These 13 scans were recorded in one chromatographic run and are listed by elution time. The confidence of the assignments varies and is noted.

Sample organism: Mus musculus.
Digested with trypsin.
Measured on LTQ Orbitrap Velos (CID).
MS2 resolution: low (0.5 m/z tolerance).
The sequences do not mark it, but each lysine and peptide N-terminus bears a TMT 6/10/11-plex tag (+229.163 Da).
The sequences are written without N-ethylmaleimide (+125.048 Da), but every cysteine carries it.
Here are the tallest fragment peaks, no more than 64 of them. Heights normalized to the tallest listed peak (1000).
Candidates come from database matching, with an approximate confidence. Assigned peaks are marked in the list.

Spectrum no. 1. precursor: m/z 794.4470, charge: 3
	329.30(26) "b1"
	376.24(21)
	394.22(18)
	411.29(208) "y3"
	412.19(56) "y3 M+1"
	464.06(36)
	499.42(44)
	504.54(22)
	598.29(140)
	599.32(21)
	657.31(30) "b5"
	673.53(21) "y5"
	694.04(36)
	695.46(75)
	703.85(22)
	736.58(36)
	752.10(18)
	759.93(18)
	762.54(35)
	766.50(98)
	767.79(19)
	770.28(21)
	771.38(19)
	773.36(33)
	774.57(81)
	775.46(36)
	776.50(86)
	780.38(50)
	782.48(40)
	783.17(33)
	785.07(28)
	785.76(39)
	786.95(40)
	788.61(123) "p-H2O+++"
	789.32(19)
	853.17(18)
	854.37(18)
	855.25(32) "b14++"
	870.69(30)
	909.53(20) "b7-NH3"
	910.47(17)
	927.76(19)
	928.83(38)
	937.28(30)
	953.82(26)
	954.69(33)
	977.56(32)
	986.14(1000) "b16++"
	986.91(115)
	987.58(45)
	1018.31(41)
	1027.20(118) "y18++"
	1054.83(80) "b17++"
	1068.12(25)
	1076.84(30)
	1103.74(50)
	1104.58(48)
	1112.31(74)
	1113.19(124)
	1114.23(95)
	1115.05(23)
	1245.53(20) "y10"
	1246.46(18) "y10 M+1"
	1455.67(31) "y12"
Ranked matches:
  VSGALIRPLPSQQ(deam)MFDHVR [0.30]
  VSGALIRPLPSQ(deam)QMFDHVR [0.30]
  VSGALIRPLPSQQMFDHVR with an M+1 precursor [0.30]
The extra dalton could be deamidation or an isotope peak.

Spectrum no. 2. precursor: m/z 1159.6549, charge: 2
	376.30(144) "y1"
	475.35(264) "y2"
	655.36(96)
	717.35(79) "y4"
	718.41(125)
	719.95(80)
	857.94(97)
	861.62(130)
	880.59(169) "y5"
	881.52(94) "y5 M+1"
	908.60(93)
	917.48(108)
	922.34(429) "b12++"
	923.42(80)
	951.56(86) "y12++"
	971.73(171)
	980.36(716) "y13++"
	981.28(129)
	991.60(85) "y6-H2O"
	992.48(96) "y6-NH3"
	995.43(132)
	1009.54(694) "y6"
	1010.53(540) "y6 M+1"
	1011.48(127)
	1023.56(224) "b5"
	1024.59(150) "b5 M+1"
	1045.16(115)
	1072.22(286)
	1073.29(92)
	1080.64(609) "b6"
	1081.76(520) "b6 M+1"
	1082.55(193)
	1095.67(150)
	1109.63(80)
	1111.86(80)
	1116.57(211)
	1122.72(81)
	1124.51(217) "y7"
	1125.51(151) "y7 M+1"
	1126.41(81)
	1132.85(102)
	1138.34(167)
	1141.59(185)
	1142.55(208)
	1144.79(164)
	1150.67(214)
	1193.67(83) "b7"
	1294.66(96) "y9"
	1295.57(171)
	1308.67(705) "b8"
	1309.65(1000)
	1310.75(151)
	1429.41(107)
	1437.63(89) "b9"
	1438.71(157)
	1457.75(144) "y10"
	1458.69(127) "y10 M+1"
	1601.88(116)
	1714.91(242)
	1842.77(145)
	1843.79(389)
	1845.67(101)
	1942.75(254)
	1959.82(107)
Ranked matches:
  EGSKYGIDEYLEVK with an M+1 precursor [0.99]
Monoisotopic mass: 2316.2822 Da; Order not fixed by the main ion series: S3-K4, L11-E12

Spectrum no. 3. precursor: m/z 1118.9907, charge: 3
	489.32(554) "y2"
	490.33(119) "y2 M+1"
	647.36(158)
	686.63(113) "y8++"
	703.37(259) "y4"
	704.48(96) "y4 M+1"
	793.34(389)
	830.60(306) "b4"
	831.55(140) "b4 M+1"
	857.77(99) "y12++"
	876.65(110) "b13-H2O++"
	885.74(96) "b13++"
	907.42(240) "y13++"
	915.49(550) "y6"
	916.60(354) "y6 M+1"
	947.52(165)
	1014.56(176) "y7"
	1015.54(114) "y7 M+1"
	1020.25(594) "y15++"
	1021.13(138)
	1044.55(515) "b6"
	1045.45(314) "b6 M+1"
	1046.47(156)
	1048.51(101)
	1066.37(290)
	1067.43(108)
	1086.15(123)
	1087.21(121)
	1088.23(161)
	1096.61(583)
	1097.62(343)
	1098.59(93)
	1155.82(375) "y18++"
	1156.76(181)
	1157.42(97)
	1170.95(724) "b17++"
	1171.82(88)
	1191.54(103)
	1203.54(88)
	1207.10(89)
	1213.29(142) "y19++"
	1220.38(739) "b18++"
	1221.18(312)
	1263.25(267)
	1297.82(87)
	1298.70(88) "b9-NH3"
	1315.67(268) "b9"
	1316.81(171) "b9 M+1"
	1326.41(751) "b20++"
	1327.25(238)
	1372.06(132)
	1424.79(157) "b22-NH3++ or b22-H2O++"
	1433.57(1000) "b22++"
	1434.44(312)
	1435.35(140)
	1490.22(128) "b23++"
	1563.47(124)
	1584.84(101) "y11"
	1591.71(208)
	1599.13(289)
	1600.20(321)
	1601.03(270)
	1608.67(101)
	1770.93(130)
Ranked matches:
  GKADVDASLPEVEGGVKVPDVDIK with an M+1 precursor [0.99]
Monoisotopic mass: 3352.9265 Da; Order not fixed by the main ion series: G1-D4, A7-L9, P10-E11, G14-V16, P19-D20, V21-D22

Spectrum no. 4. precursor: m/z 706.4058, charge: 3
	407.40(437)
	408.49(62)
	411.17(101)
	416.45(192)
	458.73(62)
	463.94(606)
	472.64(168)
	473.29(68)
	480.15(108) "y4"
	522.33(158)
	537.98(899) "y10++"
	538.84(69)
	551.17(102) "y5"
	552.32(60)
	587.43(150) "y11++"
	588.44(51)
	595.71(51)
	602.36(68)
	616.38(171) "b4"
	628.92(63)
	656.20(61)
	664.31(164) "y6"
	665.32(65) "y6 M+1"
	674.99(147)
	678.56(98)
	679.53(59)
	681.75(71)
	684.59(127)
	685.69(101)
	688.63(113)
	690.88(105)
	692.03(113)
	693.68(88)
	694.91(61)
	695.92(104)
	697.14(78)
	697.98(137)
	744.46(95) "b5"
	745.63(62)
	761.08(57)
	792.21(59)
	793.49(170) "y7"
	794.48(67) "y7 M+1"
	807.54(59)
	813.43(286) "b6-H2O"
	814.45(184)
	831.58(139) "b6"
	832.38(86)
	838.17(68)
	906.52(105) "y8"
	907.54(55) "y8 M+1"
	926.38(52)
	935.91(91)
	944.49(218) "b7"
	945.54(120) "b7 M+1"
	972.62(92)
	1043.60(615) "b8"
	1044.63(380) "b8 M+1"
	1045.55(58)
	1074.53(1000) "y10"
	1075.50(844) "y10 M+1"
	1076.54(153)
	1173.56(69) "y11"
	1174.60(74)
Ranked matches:
  ISSVQSIVPALEIAN(-nh3)AHR [0.70]

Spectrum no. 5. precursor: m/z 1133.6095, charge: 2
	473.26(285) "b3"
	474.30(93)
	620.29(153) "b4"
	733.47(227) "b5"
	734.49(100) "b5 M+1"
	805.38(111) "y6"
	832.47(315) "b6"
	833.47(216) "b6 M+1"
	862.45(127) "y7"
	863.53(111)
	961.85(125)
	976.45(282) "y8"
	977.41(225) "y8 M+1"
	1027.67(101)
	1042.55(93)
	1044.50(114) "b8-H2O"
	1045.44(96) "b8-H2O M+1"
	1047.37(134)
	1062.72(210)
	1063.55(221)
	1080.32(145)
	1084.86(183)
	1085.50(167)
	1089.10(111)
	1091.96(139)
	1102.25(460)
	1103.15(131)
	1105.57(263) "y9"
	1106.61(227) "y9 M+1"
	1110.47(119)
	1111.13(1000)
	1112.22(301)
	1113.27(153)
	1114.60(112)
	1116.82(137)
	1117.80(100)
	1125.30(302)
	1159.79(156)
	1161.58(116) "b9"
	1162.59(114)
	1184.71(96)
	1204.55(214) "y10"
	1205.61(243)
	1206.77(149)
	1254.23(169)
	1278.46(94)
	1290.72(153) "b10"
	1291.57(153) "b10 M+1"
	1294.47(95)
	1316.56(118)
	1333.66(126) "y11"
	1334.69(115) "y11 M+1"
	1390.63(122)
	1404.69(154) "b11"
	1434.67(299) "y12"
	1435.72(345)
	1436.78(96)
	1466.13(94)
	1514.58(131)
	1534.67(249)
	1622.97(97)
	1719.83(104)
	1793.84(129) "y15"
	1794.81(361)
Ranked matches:
  GADFLVTEVENGGSLGS(fo)K [0.50]
  GADFLVTEVENGGS(fo)LGSK [0.40]
The fragments leave the site open.

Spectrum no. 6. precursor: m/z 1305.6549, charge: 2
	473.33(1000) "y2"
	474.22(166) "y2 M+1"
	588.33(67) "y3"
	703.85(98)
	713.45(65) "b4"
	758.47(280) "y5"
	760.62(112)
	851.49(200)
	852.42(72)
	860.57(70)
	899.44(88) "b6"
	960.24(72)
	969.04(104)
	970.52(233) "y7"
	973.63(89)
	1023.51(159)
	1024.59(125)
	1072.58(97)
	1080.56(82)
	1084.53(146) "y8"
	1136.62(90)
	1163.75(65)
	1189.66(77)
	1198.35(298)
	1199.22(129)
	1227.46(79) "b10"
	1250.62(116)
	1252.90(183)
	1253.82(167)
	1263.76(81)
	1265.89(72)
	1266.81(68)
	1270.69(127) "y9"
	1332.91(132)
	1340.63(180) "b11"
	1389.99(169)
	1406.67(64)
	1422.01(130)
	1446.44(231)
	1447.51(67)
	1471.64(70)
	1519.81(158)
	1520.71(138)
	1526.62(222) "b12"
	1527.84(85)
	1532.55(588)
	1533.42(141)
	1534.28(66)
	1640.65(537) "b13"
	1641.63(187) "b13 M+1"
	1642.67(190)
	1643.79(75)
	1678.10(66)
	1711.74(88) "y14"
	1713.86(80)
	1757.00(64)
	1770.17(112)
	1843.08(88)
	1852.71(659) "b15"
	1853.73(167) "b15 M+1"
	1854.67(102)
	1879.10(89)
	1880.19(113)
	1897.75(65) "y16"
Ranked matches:
  CVGVGES(-h2o)DGSIWNPDGIDPK [0.50]
  CVGVGESD(-h2o)GSIWNPDGIDPK [0.35]
The fragments leave the site open.

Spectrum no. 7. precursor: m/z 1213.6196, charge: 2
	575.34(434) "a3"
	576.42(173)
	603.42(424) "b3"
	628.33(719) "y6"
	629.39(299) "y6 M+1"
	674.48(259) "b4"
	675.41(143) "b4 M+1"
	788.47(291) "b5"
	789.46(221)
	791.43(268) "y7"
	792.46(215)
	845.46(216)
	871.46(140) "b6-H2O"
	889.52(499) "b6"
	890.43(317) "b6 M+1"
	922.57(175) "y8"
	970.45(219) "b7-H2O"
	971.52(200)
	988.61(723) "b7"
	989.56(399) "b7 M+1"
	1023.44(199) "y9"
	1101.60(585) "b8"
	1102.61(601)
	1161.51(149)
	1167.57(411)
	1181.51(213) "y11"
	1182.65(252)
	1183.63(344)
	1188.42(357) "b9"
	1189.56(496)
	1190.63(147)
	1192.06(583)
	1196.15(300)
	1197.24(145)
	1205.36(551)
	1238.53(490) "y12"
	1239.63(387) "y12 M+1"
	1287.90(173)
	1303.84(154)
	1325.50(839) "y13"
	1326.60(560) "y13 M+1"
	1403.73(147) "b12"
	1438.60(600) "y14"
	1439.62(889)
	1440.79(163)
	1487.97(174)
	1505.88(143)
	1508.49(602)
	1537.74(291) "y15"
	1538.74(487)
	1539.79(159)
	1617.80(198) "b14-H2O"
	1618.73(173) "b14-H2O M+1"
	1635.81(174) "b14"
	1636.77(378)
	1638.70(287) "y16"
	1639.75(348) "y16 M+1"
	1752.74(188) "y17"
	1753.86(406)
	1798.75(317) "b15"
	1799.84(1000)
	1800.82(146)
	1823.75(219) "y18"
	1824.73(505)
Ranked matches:
  D(-h2o)LYANTVLSGGTTMYPGIADR [0.45]
  D(-h2o)LYANTVLSGGTTMYPGLADR [0.45]
The sequence fits with Ile and with Leu.

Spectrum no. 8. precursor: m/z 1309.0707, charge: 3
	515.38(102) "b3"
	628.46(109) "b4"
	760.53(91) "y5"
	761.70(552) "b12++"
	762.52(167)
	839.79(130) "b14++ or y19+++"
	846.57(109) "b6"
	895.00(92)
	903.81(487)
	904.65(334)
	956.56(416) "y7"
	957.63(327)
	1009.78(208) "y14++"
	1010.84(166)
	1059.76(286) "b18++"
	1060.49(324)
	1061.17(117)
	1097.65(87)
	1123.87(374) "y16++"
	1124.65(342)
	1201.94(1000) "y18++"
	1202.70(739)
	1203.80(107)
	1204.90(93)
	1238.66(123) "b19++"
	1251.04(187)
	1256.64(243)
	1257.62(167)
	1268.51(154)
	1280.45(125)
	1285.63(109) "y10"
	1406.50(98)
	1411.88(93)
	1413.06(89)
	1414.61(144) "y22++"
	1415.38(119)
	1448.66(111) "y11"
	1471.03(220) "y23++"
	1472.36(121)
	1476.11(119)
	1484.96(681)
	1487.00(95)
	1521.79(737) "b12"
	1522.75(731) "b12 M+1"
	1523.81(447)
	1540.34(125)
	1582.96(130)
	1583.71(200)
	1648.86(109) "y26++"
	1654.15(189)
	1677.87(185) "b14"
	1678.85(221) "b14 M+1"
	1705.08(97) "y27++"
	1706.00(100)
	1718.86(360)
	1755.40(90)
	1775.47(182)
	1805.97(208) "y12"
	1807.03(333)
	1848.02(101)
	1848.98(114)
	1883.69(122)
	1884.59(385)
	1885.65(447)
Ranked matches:
  SVVLMSHLGRPDGVPMPDKYSLEPVAAELK with an M+2 precursor [0.99]
Monoisotopic mass: 3922.1669 Da; Order not fixed by the main ion series: S1-V3, M5-S6, G9-D12, G13-V14, P15-M16, P17-D18, S21-E23, P24-V25, A26-K30

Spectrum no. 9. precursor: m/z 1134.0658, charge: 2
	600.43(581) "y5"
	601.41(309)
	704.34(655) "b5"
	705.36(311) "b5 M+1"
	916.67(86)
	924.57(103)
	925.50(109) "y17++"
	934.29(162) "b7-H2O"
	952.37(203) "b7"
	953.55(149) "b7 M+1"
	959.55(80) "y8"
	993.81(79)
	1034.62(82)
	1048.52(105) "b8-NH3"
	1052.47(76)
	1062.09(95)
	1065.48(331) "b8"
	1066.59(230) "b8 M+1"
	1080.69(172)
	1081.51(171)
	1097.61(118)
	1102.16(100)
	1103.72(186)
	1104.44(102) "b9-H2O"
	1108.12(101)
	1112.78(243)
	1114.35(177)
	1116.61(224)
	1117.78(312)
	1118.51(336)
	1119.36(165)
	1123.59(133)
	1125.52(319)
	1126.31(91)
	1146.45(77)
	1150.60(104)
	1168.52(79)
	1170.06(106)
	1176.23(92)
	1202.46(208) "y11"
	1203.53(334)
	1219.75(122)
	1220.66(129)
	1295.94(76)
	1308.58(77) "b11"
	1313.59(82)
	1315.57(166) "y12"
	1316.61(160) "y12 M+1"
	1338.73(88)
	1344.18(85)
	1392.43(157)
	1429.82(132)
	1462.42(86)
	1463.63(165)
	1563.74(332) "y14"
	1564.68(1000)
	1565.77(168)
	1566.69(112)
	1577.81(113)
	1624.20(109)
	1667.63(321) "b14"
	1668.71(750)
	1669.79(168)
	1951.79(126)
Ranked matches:
  STNGDTFLGGED(-h2o)FDQALLR [0.20]
  STNGDTFLGGEDFD(-h2o)QALLR [0.20]
The fragments leave the site open.

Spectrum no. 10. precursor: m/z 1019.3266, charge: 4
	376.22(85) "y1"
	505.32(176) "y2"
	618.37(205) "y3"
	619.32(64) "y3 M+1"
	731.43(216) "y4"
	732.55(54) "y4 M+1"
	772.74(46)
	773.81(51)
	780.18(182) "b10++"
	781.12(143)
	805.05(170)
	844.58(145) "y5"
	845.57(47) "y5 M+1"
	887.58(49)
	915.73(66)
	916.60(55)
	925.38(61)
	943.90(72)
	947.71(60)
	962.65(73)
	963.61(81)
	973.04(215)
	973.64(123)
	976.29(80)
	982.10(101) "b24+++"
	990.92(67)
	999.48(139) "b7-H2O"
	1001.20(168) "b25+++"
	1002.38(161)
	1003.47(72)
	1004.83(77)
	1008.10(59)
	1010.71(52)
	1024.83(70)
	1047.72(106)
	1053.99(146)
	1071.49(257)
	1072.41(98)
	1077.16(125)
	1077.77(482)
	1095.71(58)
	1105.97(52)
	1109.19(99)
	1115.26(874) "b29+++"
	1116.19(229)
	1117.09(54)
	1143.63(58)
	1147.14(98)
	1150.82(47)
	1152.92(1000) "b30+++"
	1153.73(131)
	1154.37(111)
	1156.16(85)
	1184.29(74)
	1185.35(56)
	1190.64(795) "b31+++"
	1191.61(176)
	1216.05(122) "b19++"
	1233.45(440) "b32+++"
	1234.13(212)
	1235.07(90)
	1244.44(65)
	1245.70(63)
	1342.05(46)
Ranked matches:
  IVVHMAHALKPGEFGLASICNGGGGASALLIEK with an M+1 precursor [0.85]
  IVVHMAHALKPGEFGLASICN(deam)GGGGASALLIEK [0.15]
The extra dalton could be deamidation or an isotope peak.
Monoisotopic mass: 4072.2574 Da; Order not fixed by the main ion series: I1-K10, P11-I19, C20-G24, A26-A28

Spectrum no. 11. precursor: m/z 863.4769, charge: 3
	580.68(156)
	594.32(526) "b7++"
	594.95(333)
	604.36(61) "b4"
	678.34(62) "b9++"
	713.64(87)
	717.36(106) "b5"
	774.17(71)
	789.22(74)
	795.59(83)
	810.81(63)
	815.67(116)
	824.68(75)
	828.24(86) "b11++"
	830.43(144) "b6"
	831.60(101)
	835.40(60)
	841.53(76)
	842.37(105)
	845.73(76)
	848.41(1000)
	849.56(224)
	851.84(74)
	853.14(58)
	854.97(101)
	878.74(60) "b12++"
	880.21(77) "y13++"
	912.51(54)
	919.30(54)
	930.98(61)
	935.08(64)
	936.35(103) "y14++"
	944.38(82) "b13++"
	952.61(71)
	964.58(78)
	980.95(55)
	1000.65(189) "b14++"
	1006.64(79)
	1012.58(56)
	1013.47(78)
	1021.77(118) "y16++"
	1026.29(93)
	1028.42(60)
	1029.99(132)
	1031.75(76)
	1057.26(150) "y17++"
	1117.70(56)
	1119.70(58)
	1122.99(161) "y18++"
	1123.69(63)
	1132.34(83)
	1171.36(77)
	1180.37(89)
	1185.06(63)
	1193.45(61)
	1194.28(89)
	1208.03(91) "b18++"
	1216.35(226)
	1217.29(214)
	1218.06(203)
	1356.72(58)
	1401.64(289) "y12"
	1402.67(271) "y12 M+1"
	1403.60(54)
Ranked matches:
  DMAGLLKPAACTMLVS(fo)SLR [0.40]
  DMAGLLKPAACTMLVSS(fo)LR [0.40]
The fragments leave the site open.

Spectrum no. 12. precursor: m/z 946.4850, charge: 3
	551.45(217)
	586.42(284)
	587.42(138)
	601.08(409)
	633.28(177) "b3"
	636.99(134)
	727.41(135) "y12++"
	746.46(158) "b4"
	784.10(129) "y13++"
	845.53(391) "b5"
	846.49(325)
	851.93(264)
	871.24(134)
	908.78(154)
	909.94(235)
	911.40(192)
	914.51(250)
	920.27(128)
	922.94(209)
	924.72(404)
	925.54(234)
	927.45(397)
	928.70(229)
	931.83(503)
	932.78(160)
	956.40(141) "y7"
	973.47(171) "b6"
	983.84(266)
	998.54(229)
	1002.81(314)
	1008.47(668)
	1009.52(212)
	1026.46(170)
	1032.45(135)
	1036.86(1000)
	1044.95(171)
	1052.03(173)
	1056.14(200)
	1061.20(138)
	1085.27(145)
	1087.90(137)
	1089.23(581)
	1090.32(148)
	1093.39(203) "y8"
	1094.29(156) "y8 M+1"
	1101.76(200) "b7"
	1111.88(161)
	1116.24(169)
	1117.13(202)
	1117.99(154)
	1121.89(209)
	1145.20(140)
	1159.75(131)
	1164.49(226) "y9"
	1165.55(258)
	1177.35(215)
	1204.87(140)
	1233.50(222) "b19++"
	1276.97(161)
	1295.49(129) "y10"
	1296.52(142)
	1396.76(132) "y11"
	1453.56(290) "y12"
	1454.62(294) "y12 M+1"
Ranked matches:
  FQQLVQQVALGTMAHCQNLTD(-h2o)R [0.55]
  FQQLVQQVALGTMAHCQNLT(-h2o)DR [0.35]
The fragments leave the site open.

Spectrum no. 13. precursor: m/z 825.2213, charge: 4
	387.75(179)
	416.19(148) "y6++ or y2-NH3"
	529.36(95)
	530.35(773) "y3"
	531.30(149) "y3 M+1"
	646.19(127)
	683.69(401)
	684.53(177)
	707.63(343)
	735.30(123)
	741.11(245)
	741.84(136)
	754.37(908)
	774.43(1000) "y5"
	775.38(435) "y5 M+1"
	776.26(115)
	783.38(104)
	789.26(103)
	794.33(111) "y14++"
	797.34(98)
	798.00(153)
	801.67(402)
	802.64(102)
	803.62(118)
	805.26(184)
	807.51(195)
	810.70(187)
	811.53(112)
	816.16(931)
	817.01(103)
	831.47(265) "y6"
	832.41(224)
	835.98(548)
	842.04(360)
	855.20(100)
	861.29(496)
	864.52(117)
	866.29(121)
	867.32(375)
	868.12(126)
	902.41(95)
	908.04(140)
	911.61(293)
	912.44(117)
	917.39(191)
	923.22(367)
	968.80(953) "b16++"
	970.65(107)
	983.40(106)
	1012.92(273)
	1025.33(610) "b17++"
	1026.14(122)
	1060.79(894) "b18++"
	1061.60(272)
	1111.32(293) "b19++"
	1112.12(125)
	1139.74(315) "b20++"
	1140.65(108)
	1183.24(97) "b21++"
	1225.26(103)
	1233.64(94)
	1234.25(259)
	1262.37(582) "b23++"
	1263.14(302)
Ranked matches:
  MVLLQGGEALPFSHLILATGSTGPFPGK with an M+1 precursor [0.90]
Monoisotopic mass: 3295.8408 Da; Order not fixed by the main ion series: M1-H14, P24-F25, P26-K28